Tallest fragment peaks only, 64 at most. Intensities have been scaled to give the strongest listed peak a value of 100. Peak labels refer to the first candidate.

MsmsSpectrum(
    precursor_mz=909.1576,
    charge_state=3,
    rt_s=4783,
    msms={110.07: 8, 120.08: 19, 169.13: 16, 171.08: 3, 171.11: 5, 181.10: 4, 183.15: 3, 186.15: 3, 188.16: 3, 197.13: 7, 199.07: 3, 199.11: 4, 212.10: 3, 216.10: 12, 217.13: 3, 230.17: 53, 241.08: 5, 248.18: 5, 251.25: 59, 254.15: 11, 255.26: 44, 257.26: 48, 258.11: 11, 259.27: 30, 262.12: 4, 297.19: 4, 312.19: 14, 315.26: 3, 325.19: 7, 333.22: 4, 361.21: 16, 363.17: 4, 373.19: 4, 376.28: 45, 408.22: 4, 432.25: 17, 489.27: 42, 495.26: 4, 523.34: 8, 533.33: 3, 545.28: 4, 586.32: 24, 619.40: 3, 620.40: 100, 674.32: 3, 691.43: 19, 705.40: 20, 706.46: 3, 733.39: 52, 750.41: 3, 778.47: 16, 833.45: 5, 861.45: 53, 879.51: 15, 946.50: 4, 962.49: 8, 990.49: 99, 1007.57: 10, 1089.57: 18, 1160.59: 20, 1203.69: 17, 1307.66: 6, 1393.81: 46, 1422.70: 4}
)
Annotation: 376.28 y1+ | 523.34 y2+ | 620.40 y3+ | 691.43 y4+ | 778.47 y5+ | 879.51 y6+ | 1007.57 y8+ | 1203.69 y10+ | 361.21 b1+ | 432.25 b2+ | 489.27 b3+ | 586.32 b4+ | 733.39 b5+ | 861.45 b6+ | 990.49 b7+ | 1089.57 b8+ | 1160.59 b9+ | 1307.66 b10+ | 333.22 a1+ | 705.40 a5+ | 833.45 a6+ | 962.49 a7+ | 169.13 internal-PV-CO | 171.11 internal-VA | 181.10 internal-TP-H2O | 197.13 internal-PV | 199.11 internal-TP | 216.10 internal-NT | 254.15 internal-PVG | 258.11 internal-QE | 262.12 internal-FN | 325.19 internal-PVGA | 363.17 internal-FNT | 373.19 internal-PFQ | 120.08 imm F | 230.17 whole tag
Proposed sequence: (tmt)-MAGPFQEVAFNTPVGATSAPFK(tmt) (very high, 99%)
Modified residues: a TMT 6/10/11-plex tag on the N-terminus and a TMT 6/10/11-plex tag on K22
Elemental formula: C120[13C]8H195N27[15N]2O34S
Theoretical neutral mass: 2724.4351 Da
Cleavages seen: 18 of 21
Protein: Peptidyl-prolyl cis-trans isomerase (KIW84_055547, A0A9D4WYH5)
Protein's organism: Pisum sativum

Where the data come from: Origin (species): Lathyrus oleraceus subsp. oleraceus. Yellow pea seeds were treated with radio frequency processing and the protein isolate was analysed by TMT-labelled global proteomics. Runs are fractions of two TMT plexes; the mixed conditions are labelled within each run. Sample details: material: seed protein isolate. The proteins had been digested by trypsin. Instrument for these spectra: Q Exactive.